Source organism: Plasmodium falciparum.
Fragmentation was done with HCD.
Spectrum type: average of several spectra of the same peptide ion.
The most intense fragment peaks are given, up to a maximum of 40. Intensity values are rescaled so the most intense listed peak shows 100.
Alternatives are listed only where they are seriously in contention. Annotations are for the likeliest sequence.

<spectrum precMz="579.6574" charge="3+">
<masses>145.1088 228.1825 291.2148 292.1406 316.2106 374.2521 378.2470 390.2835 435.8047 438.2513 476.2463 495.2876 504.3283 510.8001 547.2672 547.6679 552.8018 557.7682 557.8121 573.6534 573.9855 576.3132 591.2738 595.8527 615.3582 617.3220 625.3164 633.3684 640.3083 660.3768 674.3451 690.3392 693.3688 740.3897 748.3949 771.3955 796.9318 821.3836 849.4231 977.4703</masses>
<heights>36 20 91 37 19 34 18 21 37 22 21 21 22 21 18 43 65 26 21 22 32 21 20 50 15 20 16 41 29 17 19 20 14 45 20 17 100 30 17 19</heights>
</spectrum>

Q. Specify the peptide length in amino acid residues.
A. Peptide length = 11 residues.

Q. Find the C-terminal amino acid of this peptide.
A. The residue is lysine (K).

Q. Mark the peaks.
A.
291.2148 → y1
390.2835 → y2
504.3283 → y3
633.3684 → y4
748.3949 → y5
510.8001 → y6++
595.8527 → y8++
660.3768 → y9++
740.3897 → y10++
547.2672 → b3
495.2876 → b6++
552.8018 → b7++
617.3220 → b8++
674.3451 → b9++
615.3582 → y4-H2O
573.6534 → prec-H2O+++
573.9855 → prec-NH3+++
145.1088 → whole tag

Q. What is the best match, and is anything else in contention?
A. (itraq4)-LC(cam)EGIK(itraq4)DENVK(itraq4)
Probability: 99%

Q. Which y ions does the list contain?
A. y1, y2, y3, y4, y5, y6, y8, y9 and y10.

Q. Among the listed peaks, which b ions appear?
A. b3, b6, b7, b8 and b9.

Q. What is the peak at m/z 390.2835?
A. The peak at m/z 390.2835 is the ion y2, which here means the last 2 residues (VK), charge 1+.